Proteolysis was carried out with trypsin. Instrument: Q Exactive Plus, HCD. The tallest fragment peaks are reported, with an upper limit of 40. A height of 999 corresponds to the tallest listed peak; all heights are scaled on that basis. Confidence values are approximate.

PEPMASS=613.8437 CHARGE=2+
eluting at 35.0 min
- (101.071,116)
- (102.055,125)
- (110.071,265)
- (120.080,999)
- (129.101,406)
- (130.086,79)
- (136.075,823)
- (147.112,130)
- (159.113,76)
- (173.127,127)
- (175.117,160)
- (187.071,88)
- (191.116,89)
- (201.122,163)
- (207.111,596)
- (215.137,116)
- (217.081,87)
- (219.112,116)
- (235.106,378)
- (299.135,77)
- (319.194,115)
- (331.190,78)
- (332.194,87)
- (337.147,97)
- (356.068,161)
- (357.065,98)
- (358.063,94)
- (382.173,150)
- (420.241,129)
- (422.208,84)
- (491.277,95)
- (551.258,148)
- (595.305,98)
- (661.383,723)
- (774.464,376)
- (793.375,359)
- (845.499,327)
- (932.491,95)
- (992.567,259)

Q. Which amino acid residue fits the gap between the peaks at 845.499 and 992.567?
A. The observed gap, 147.068, agrees with the residue mass of phenylalanine (F), 147.068.

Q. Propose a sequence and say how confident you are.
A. AYFALGLATATK, 0.99

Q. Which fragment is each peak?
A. imm(F) = 120.080, imm(Y) = 136.075, y(7) = 661.383, a(2) = 207.111, y(1)-H2O = 129.101, b(2) = 235.106, y(8) = 774.464, y(9) = 845.499, y(10) = 992.567, b(3) = 382.173, y(1) = 147.112, y(4) = 420.241, FA internal = 219.112, y(3) = 319.194, y(5) = 491.277, FA-CO internal = 191.116, FAL internal = 332.194, y(1)-NH3 = 130.086, y(7)²⁺ = 331.190

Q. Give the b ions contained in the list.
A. b2 and b3.

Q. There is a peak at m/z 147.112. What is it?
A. Assignment for m/z 147.112: y(1), i.e. the last residue (K), charge 1+.

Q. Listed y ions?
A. y1, y3, y4, y5, y7, y8, y9 and y10.